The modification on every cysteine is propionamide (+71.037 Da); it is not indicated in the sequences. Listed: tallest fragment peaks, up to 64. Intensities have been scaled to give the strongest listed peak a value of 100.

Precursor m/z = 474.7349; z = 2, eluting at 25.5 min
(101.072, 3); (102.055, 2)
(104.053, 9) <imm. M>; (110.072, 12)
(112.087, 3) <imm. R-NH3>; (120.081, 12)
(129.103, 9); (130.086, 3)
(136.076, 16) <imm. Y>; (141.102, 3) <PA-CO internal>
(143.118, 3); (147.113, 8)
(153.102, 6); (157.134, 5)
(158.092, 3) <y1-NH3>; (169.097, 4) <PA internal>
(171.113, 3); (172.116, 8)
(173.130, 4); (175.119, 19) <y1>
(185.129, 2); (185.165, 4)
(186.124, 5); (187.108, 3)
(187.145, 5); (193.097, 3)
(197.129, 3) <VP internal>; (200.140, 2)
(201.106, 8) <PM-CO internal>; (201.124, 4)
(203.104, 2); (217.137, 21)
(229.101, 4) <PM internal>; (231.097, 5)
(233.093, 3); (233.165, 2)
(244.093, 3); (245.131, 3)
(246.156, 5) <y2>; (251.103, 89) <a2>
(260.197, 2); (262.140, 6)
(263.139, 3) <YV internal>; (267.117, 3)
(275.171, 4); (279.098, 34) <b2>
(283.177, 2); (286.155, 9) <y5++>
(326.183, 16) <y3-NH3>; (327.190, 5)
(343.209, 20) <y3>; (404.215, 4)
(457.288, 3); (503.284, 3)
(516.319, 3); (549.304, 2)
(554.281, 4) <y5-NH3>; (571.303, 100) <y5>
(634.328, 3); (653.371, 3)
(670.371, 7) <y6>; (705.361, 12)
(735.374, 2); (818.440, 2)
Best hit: DYVPMPAR, confident, 98%
Mods: none
Mass error: +1.9 ppm
Bond coverage: 5 of 7
Measured neutral mass: 947.455 Da
Likely co-fragmented peptide: MIAMVEGAK (2+, m/z 475.25): 147.113 -> y1 | 245.131 -> b2 | 275.171 -> y3 | 404.215 -> y4 | 503.284 -> y5 | 705.361 -> y7 | 818.440 -> y8

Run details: The sample was digested using trypsin. Mass spectrometer used: Q Exactive.